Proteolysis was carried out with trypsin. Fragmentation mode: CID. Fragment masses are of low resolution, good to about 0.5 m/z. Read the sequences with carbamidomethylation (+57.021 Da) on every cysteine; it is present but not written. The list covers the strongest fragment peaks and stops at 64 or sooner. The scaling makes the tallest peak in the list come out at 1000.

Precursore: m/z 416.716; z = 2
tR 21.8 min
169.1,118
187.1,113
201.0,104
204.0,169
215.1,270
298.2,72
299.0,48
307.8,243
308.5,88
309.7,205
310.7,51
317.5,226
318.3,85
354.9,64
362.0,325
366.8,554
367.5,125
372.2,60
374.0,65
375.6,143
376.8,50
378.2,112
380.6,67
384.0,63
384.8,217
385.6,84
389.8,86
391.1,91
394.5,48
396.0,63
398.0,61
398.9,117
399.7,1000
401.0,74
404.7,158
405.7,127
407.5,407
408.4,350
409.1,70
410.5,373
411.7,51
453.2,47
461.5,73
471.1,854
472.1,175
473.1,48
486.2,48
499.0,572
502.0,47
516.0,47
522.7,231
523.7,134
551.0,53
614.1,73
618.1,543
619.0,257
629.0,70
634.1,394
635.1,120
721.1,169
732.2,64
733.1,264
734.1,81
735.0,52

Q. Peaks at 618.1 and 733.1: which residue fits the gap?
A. Observed 115.0, residue mass 115.0, matched to aspartate (D).

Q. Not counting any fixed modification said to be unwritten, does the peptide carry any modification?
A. Yes; oxidation on M3.

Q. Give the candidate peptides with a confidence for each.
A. VDM(ox)PGLGK (confidence 99%)

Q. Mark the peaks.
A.
204.0: y2
374.0: y4
471.1: y5
618.1: y6
309.7: y6²⁺
733.1: y7
215.1: b2
362.0: b3
516.0: b5
453.2: y5-H2O
187.1: a2 or y2-NH3
407.5: prec-H2O²⁺
472.1: y5 iso1
619.0: y6 iso1
734.1: y7 iso1